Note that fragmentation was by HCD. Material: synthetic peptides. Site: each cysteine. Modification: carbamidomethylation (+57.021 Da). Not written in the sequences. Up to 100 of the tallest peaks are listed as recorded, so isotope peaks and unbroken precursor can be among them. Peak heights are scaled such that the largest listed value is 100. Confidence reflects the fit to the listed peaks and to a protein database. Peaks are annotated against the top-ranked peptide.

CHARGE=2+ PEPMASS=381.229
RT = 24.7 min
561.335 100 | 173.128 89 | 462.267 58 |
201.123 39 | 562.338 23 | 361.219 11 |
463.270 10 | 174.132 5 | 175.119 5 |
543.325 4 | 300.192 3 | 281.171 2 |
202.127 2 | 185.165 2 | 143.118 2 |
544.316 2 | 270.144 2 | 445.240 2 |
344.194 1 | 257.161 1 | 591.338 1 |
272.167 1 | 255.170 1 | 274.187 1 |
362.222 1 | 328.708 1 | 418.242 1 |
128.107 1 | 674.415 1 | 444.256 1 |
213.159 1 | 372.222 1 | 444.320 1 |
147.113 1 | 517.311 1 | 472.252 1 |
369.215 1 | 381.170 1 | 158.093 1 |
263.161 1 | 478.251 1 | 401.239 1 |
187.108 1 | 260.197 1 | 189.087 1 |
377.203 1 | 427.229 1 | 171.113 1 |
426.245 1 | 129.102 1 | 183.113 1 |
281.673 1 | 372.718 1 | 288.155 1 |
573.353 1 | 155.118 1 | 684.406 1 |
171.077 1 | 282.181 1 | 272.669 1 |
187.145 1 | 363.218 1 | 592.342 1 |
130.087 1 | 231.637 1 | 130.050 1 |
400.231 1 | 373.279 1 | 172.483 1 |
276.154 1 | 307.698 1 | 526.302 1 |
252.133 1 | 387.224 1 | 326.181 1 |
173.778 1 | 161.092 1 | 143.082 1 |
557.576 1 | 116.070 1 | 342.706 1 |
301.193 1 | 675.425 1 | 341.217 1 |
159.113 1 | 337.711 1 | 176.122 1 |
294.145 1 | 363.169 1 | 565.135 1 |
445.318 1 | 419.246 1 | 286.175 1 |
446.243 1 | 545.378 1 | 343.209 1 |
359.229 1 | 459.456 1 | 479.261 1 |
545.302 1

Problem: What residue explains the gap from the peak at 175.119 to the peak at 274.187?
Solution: The residue matching the gap of 99.068 is valine (V), residue mass 99.068.

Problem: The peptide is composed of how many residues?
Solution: Residues: 7.

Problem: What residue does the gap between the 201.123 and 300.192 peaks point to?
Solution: That is a gap of 99.069, so it matches valine (V) (residue mass 99.068).

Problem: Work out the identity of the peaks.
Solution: y1 +R 175.119; y2 +V 274.187; y3 +S 361.219; y4 +T 462.267; y4^2 231.637; y5 +V 561.335; y5^2 281.171; y6 +L 674.415; y6^2 337.711; b2 +SL 201.123; b3 +V 300.192; b4 +T 401.239; y1-NH3 158.093; y2-NH3 257.161; y3-H2O 343.209; y3-NH3 344.194; y4-H2O 444.256; y4-NH3 445.240; y5-H2O 543.325; y5-H2O^2 272.167; y6-H2O^2 328.708; b2-H2O 183.113; b3-H2O 282.181; a2 173.128; prec-H2O^2 372.222; prec-NH3^2 372.718; int(SV-CO) 159.113; int(TS-CO) 161.092; int(TS-H2O) 171.077; int(LV-CO) 185.165; int(SV) 187.108; int(TS) 189.087; int(LV) 213.159; int(VTS-H2O) 270.144; int(VTS) 288.155; int(VTSV) 387.224; a2 13C 174.132; y1 13C 176.122; b2 13C 202.127; y5-H2O^2 13C 272.669; y5^2 13C 281.673; b3 13C 301.193; y3 13C 362.222; y4-NH3 13C 446.243; y4 13C 463.270; y5 13C 562.338

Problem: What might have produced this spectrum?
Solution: SLVTSVR
Confidence in the match: 99%
Runners-up: none close

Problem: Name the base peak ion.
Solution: m/z 561.335 represents y5, namely the last 5 residues (VTSVR), charge 1+.

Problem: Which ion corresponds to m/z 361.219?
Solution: m/z 361.219 is assigned as y3, that is, the last 3 residues (SVR), charge 1+.